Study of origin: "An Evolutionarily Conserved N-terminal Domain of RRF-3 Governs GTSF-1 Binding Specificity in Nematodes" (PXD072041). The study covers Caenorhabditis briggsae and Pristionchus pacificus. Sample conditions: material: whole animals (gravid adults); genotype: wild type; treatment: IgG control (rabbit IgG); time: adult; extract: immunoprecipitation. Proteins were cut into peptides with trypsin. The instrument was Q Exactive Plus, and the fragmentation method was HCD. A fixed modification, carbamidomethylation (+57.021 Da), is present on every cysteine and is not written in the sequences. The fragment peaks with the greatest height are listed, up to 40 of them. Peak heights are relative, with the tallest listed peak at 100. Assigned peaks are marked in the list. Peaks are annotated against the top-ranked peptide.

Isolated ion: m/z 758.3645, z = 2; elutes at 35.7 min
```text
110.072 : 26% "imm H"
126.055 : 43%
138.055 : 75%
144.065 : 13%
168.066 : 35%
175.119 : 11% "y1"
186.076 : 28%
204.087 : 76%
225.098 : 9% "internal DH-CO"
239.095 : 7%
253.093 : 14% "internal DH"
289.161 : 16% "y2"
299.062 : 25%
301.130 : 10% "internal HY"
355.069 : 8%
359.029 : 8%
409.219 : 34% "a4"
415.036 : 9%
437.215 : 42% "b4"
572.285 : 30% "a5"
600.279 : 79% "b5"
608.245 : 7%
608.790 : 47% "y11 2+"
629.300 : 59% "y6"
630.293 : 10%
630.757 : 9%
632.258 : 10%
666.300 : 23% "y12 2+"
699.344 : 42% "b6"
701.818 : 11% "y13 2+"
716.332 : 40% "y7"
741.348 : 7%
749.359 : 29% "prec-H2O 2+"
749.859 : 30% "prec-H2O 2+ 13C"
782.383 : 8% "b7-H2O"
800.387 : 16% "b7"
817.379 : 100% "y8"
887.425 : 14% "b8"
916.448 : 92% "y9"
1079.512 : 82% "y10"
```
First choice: LADHYVTSPGGENR
Match probability: 0.99
Could also be: none in contention
Modified residues: none
Monoisotopic mass: 1514.7114 Da
Share of listed intensity explained: 70%
Bond coverage: 10 of 13
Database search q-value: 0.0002
Organism: Pristionchus pacificus